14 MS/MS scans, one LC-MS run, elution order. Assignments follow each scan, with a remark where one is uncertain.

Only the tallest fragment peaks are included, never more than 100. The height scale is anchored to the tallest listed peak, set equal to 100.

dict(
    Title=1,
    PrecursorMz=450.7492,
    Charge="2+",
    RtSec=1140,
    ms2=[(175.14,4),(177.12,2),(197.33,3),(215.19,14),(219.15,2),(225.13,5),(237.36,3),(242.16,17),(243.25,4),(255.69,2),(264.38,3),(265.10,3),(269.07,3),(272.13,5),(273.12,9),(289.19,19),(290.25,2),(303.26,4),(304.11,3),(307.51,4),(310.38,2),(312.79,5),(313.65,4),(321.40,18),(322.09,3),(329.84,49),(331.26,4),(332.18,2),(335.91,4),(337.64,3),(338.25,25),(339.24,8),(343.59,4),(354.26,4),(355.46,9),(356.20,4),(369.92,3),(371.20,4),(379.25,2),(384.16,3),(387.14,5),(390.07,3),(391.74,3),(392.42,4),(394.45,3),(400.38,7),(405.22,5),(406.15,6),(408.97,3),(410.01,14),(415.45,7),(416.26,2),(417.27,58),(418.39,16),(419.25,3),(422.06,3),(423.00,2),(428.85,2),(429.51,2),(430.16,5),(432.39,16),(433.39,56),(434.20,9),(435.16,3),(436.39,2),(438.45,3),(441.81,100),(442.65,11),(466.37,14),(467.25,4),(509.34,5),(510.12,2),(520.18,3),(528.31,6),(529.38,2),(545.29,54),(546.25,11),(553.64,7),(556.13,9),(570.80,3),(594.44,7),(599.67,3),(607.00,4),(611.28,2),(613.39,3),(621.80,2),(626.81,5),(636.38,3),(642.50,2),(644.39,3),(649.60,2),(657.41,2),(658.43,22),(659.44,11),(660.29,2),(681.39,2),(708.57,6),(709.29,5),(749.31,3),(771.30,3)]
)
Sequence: EILQQNR
Estimated confidence: 95%
Precursor neutral mass: 899.484 Da
What each peak is: {"175.14": "y1", "289.19": "y2", "417.27": "y3", "545.29": "y4", "273.12": "y4 2+", "658.43": "y5", "329.84": "y5 2+", "356.20": "b3", "225.13": "b2-H2O", "338.25": "b3-H2O", "466.37": "b4-H2O", "215.19": "a2", "441.81": "precursor-H2O 2+", "418.39": "y3 isotope", "546.25": "y4 isotope", "659.44": "y5 isotope"}

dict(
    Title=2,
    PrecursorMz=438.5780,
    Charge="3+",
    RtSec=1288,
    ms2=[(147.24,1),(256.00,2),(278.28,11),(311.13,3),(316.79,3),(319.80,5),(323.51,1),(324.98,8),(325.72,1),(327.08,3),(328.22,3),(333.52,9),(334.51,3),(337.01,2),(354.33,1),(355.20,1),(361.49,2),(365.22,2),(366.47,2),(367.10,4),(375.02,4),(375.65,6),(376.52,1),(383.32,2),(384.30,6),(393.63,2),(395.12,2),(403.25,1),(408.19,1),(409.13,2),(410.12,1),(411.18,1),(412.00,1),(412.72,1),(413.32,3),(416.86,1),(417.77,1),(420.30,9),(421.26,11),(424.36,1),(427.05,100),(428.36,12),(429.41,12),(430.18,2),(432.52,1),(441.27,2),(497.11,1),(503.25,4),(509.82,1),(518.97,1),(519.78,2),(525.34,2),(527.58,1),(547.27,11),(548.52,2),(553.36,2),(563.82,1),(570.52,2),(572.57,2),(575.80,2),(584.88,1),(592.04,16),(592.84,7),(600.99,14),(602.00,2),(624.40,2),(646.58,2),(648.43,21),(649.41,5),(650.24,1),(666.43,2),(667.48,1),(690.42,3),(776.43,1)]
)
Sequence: LGRNPQTGETIK
Estimated confidence: 99%
Precursor neutral mass: 1312.712 Da
What each peak is: {"547.27": "y5", "648.43": "y6", "572.57": "y10 2+", "600.99": "y11 2+", "327.08": "b3", "333.52": "b6 2+", "384.30": "b7 2+", "428.36": "y8-H2O 2+", "592.04": "y11-H2O 2+", "649.41": "y6 isotope"}

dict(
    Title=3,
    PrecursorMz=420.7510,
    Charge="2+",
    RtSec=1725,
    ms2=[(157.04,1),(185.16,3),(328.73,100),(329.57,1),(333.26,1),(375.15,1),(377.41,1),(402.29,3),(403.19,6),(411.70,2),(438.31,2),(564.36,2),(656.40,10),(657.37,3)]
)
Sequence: LAPGVIDR
Estimated confidence: 90%
Precursor neutral mass: 839.487 Da
What each peak is: {"403.19": "y3", "656.40": "y6", "328.73": "y6 2+", "185.16": "b2", "438.31": "b5", "657.37": "y6 isotope"}

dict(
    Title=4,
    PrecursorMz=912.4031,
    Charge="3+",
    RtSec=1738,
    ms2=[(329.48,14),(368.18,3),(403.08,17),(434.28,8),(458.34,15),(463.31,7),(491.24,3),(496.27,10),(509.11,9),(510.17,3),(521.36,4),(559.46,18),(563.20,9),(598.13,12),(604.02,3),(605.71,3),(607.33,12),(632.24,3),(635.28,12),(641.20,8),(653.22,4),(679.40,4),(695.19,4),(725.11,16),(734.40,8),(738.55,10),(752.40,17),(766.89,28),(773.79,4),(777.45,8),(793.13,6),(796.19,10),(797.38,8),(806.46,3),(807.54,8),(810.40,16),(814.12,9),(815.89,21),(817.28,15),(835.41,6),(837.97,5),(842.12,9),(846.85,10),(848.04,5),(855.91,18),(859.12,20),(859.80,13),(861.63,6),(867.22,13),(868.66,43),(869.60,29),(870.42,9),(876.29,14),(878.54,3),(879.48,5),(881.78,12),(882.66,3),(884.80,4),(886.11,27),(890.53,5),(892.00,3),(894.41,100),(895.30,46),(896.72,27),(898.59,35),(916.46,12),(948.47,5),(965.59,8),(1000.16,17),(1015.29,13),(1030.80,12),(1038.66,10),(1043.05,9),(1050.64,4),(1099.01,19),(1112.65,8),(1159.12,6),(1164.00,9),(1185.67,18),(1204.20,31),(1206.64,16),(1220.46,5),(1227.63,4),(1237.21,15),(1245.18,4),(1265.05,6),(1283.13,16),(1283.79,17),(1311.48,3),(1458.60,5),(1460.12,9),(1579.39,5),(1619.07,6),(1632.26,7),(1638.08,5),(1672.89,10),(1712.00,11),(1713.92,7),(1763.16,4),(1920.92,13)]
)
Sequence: none found
Precursor neutral mass: 2734.187 Da

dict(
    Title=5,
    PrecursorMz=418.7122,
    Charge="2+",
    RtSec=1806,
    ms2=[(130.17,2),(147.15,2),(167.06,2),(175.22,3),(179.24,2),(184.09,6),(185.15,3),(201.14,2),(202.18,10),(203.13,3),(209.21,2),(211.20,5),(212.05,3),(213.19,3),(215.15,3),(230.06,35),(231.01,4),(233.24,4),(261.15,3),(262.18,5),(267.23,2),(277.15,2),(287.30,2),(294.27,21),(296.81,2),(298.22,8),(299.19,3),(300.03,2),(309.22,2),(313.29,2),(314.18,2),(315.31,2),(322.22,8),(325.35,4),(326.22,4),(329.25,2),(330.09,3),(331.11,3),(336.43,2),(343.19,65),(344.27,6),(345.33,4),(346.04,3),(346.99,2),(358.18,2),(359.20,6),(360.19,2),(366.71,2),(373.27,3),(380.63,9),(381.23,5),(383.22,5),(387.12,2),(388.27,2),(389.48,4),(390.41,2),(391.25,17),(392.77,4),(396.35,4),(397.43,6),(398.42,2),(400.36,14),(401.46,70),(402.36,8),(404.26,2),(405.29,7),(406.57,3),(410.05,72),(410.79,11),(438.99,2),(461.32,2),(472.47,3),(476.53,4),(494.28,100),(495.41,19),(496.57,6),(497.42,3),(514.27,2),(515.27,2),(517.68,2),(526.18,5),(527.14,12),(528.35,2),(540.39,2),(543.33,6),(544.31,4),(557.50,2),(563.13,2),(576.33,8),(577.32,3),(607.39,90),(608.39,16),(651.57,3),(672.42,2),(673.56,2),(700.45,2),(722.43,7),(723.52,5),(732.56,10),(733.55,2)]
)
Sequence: NDIAEFK
Estimated confidence: 80%
Not ruled out: anything else [20%]
Precursor neutral mass: 835.410 Da
What each peak is: {"294.27": "y2", "494.28": "y4", "607.39": "y5", "722.43": "y6", "230.06": "b2", "343.19": "b3", "543.33": "b5", "405.29": "y3-H2O", "326.22": "b3-NH3", "672.42": "b6-H2O", "202.18": "a2", "410.05": "precursor-H2O 2+", "495.41": "y4 isotope", "608.39": "y5 isotope"}

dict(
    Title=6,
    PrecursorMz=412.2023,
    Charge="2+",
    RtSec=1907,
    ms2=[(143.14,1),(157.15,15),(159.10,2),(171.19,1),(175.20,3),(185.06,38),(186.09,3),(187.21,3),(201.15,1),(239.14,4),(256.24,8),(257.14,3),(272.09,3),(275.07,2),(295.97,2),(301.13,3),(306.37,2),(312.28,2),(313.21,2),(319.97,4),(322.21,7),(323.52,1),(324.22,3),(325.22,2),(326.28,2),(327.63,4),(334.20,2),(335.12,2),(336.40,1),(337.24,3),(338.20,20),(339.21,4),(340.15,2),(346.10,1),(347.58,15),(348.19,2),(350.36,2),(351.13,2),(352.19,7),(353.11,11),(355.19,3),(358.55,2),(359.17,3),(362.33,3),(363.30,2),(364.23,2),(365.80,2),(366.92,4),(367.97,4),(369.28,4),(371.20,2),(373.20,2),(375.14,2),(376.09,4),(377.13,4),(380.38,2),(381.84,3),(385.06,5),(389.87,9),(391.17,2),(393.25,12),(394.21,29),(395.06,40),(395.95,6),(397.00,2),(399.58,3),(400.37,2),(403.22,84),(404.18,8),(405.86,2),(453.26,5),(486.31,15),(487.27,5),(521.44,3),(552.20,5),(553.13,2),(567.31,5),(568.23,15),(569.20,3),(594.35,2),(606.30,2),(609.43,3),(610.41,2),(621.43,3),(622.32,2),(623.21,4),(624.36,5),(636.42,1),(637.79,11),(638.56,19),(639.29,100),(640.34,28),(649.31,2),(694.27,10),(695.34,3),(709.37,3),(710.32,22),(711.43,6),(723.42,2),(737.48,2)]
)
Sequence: LASDDFR
Estimated confidence: 45%
Not ruled out: anything else [55%]
Precursor neutral mass: 822.390 Da
What each peak is: {"175.20": "y1", "322.21": "y2", "552.20": "y4", "639.29": "y5", "710.32": "y6", "185.06": "b2", "272.09": "b3", "369.28": "b4-H2O", "157.15": "a2 or y1-H2O", "403.22": "precursor-H2O 2+", "553.13": "y4 isotope", "640.34": "y5 isotope", "711.43": "y6 isotope"}

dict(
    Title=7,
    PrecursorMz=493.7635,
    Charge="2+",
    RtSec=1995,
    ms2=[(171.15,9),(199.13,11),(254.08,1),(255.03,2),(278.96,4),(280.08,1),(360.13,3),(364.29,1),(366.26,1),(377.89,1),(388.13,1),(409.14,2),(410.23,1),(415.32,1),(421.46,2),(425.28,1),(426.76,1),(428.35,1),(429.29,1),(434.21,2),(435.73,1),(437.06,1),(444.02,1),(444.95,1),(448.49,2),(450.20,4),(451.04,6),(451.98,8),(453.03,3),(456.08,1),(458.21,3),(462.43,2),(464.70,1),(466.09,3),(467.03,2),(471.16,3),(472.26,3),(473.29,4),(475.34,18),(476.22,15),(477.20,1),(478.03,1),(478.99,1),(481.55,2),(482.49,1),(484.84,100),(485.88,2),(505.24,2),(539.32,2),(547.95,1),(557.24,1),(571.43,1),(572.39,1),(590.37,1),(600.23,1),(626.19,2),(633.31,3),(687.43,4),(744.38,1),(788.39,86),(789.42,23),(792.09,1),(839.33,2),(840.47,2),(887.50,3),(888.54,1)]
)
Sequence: VVTDYYVK
Estimated confidence: 75%
Not ruled out: anything else [25%]
Precursor neutral mass: 985.512 Da
What each peak is: {"687.43": "y5", "788.39": "y6", "887.50": "y7", "199.13": "b2", "171.15": "a2", "484.84": "precursor-H2O 2+", "789.42": "y6 isotope", "888.54": "y7 isotope"}

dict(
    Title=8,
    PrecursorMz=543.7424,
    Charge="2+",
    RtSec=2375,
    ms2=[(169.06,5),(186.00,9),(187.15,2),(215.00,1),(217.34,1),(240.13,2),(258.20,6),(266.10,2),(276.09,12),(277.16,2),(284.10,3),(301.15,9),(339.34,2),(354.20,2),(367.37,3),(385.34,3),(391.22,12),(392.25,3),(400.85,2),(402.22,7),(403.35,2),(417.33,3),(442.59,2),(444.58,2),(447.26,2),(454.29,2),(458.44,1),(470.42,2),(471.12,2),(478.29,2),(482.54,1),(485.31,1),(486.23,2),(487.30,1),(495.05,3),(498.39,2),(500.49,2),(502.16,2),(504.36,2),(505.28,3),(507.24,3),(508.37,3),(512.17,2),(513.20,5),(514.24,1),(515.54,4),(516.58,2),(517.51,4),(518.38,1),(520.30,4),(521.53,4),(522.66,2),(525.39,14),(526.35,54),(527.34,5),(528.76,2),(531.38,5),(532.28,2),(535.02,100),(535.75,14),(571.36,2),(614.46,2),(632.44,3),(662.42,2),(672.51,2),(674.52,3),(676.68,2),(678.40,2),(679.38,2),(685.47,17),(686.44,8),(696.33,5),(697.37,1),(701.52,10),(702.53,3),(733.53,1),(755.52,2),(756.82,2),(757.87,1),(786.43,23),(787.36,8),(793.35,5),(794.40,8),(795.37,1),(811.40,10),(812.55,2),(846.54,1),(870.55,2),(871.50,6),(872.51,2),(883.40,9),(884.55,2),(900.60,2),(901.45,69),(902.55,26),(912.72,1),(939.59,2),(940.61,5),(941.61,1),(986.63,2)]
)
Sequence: GQDTFFDEK
Estimated confidence: 98%
Precursor neutral mass: 1085.470 Da
What each peak is: {"276.09": "y2", "391.22": "y3", "685.47": "y5", "786.43": "y6", "901.45": "y7", "186.00": "b2", "301.15": "b3", "402.22": "b4", "696.33": "b6", "811.40": "b7", "258.20": "y2-H2O", "520.30": "y4-H2O", "883.40": "y7-H2O", "169.06": "b2-NH3", "284.10": "b3-NH3", "793.35": "b7-H2O", "794.40": "b7-NH3", "535.02": "precursor-H2O 2+", "392.25": "y3 isotope", "403.35": "b4 isotope", "686.44": "y5 isotope", "697.37": "b6 isotope", "787.36": "y6 isotope", "795.37": "b7-NH3 isotope", "812.55": "b7 isotope", "884.55": "y7-H2O isotope", "902.55": "y7 isotope"}

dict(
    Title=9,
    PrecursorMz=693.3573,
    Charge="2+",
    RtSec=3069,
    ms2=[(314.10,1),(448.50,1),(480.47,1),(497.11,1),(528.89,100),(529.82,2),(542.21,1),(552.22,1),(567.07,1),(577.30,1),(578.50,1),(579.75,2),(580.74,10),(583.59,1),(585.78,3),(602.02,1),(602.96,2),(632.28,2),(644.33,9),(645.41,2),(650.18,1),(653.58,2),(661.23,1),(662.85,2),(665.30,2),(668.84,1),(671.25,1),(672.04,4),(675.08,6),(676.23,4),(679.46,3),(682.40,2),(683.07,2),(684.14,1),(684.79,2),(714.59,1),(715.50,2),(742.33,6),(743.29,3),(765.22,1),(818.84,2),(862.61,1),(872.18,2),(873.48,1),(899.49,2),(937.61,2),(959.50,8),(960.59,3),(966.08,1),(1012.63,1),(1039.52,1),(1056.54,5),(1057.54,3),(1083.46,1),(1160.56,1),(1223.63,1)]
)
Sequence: TDLPPFAPGDTVR
Estimated confidence: 90%
Precursor neutral mass: 1384.700 Da
What each peak is: {"644.33": "y6", "959.50": "y9", "1056.54": "y10", "528.89": "y10 2+", "585.78": "y11 2+", "742.33": "b7", "645.41": "y6 isotope", "743.29": "b7 isotope", "960.59": "y9 isotope", "1057.54": "y10 isotope"}

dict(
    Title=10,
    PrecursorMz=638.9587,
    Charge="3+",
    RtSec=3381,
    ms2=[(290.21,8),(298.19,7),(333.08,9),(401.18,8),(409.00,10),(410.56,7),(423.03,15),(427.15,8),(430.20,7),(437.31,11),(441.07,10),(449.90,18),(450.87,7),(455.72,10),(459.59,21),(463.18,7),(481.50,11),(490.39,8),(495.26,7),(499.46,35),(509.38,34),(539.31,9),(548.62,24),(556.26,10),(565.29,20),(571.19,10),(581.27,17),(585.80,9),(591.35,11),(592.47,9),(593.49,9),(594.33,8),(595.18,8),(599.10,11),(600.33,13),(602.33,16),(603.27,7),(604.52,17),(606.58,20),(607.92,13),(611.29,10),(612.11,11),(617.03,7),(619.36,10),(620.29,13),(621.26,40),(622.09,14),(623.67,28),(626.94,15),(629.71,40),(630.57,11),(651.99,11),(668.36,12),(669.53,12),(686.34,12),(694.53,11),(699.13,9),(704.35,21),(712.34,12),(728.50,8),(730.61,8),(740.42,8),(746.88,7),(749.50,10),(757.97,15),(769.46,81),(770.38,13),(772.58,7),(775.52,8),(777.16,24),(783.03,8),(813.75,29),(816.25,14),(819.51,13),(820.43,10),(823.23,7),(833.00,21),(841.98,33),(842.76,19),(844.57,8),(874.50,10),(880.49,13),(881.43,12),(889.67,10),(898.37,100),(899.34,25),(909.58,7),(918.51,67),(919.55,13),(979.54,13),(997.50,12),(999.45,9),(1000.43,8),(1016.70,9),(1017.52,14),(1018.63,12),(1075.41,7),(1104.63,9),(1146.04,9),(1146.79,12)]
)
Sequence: TMETQLDVVEGM[Oxidation]QFDR
Estimated confidence: 99%
Precursor neutral mass: 1913.854 Da
What each peak is: {"290.21": "y2", "437.31": "y3", "565.29": "y4", "712.34": "y5", "769.46": "y6", "898.37": "y7", "997.50": "y8", "499.46": "y8 2+", "606.58": "y10 2+", "841.98": "y14 2+", "463.18": "b4", "591.35": "b5", "704.35": "b6", "918.51": "b8", "1017.52": "b9", "509.38": "b9 2+", "602.33": "b11 2+", "490.39": "y8-H2O 2+", "686.34": "b6-H2O", "770.38": "y6 isotope", "899.34": "y7 isotope", "919.55": "b8 isotope"}

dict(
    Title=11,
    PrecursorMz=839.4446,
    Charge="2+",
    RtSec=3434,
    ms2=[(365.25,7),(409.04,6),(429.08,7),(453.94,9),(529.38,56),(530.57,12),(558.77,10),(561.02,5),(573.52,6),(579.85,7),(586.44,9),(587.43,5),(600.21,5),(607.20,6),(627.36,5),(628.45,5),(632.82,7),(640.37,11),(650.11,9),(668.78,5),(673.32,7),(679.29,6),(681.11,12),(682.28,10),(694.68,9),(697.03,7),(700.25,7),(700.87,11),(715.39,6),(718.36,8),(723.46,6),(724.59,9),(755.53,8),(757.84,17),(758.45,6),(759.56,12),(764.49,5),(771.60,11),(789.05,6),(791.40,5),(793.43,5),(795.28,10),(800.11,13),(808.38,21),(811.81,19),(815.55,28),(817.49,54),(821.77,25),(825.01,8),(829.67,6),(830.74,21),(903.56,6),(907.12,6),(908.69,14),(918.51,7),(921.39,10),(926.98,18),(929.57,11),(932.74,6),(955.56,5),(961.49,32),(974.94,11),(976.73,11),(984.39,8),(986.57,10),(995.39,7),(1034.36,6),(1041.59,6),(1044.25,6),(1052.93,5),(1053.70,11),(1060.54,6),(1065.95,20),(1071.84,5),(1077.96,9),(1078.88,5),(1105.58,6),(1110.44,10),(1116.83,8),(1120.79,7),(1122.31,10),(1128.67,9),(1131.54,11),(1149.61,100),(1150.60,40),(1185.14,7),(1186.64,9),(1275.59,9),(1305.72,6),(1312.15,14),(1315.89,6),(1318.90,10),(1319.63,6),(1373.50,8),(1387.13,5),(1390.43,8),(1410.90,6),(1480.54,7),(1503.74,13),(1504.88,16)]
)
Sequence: no reliable match
Precursor neutral mass: 1676.875 Da

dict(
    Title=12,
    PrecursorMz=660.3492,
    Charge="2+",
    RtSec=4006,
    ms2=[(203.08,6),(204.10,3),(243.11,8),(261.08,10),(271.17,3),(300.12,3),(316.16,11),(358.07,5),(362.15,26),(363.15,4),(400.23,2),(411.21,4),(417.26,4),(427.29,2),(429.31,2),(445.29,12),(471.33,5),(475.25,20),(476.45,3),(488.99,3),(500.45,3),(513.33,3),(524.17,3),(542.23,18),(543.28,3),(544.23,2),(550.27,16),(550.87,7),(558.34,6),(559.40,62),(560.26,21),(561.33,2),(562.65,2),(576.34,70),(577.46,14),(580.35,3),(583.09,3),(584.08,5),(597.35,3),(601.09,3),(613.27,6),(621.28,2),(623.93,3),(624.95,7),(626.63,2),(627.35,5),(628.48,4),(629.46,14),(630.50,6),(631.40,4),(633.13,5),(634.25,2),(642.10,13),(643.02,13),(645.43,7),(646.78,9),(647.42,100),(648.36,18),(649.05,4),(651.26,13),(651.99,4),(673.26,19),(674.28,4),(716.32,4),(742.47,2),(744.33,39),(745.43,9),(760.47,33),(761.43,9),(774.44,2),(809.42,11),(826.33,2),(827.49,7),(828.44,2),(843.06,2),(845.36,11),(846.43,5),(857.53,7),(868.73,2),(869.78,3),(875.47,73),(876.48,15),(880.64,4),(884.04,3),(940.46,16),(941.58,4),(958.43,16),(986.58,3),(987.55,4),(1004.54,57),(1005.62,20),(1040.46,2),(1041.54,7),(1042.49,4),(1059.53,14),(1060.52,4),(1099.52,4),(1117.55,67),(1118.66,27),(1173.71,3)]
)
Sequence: [Acetyl]-MSTTIPSGKDIK
Estimated confidence: 98%
Precursor neutral mass: 1318.684 Da
What each peak is: {"647.42": "y6", "744.33": "y7", "857.53": "y8", "958.43": "y9", "1059.53": "y10", "261.08": "b2", "362.15": "b3", "576.34": "b5", "673.26": "b6", "760.47": "b7", "542.23": "y5-H2O", "940.46": "y9-H2O", "1041.54": "y10-H2O", "445.29": "b4-H2O", "558.34": "b5-H2O", "651.26": "precursor-H2O 2+", "363.15": "b3 isotope", "577.46": "b5 isotope", "648.36": "y6 isotope", "674.28": "b6 isotope", "745.43": "y7 isotope", "761.43": "b7 isotope"}

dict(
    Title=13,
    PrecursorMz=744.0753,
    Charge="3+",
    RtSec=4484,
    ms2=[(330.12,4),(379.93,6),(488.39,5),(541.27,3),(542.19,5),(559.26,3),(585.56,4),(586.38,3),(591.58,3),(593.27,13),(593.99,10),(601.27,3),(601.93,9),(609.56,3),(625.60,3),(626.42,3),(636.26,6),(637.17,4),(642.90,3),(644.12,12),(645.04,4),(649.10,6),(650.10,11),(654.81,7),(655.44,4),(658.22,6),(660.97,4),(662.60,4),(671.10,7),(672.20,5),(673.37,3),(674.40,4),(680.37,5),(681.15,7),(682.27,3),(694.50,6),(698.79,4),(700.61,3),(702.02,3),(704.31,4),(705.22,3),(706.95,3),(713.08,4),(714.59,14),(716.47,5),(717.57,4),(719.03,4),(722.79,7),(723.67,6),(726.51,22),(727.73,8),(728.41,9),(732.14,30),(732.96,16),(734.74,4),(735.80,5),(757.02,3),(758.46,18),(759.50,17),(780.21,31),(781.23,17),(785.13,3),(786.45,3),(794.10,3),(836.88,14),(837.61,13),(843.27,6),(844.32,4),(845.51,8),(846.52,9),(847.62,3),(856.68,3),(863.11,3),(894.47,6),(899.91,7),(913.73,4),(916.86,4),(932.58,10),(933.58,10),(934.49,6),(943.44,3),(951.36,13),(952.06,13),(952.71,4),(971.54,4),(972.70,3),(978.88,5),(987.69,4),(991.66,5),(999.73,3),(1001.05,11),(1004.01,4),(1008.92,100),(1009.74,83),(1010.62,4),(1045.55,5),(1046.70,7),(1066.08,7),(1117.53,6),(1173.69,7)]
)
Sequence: unidentified
Precursor neutral mass: 2229.204 Da

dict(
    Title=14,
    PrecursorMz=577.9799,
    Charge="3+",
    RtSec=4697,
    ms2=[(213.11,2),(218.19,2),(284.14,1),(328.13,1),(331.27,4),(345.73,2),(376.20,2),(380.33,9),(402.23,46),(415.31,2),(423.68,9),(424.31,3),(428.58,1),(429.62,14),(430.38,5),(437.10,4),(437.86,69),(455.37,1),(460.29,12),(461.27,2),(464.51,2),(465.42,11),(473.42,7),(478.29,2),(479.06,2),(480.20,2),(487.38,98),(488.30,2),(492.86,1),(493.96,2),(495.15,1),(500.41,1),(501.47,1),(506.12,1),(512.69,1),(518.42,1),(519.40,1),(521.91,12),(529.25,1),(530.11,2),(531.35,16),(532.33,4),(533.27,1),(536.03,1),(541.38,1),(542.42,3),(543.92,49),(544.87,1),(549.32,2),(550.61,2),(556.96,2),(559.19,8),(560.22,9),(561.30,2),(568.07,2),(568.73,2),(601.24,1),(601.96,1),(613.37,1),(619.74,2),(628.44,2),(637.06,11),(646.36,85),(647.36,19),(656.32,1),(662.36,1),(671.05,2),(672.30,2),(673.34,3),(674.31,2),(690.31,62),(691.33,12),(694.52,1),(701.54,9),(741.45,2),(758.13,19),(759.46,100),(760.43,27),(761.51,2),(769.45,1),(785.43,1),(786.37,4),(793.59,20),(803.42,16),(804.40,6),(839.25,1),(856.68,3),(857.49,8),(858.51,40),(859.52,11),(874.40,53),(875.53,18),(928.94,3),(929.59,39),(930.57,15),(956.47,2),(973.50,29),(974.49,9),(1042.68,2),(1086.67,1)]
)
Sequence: SSGSVASNLAVDSLLSPK
Estimated confidence: 85%
Not ruled out: anything else [15%]
Precursor neutral mass: 1730.918 Da
What each peak is: {"331.27": "y3", "759.46": "y7", "380.33": "y7 2+", "858.51": "y8", "929.59": "y9", "465.42": "y9 2+", "521.91": "y10 2+", "690.31": "b8", "803.42": "b9", "402.23": "b9 2+", "874.40": "b10", "437.86": "b10 2+", "973.50": "b11", "487.38": "b11 2+", "701.54": "b15 2+", "793.59": "b17 2+", "672.30": "b8-H2O", "673.34": "b8-NH3", "786.37": "b9-NH3", "857.49": "b10-NH3", "956.47": "b11-NH3", "674.31": "b8-NH3 isotope", "691.33": "b8 isotope", "760.43": "y7 isotope", "804.40": "b9 isotope", "859.52": "y8 isotope", "875.53": "b10 isotope", "930.57": "y9 isotope", "974.49": "b11 isotope"}

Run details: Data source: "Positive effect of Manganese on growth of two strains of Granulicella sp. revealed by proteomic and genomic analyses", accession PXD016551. Source species: Granulicella sp. The study tests how manganese, the trace element that best enhanced growth, changes the cytosolic proteome of two Acidobacteria strains (Granulicella sp. 5B5 and WH15) isolated from decaying wood. Cultures grown in PSYL5 medium with MnCl2 or without trace elements were harvested at day 4 in triplicate, and protein lanes were cut into gel slices for LC-MS/MS. Recorded for this sample: strain: WH15; genome: CP042596; material: cells (cytosolic protein extract); time: day 4 of growth; medium: PSYL5 medium. For digestion, trypsin was used. Mass spectrometer: LTQ Orbitrap Velos. Fragmentation method: CID. Fragment tolerance: 0.5 m/z.